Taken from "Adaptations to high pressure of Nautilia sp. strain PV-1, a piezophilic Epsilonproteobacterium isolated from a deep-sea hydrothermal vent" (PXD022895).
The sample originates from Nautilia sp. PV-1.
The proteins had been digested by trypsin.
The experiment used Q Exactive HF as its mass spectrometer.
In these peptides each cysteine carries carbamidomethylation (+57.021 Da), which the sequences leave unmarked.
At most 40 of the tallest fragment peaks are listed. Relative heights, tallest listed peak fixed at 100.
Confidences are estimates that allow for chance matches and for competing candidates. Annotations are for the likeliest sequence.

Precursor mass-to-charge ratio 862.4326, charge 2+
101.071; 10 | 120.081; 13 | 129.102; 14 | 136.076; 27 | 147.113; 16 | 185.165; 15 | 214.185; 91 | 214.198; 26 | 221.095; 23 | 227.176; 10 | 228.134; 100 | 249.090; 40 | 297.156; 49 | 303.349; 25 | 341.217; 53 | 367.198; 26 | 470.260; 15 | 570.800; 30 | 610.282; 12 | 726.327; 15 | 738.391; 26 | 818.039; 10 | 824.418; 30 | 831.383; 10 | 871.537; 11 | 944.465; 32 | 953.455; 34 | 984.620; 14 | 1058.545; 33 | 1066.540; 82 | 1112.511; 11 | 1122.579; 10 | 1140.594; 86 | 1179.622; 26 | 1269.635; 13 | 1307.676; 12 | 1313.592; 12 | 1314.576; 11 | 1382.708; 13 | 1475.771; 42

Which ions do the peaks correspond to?
147.113 y1+, 367.198 y3+, 610.282 y5+, 824.418 y7+, 953.455 y8+, 1066.540 y9+, 1179.622 y10+, 1307.676 y11+, 1475.771 y13+, 738.391 y13++, 249.090 b2+, 129.102 y1-H2O+, 221.095 a2+, 297.156 internal PAQ, 101.071 imm Q, 136.076 imm Y

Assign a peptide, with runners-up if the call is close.
M[+15.9949]TPAQILETLNEYGK 99%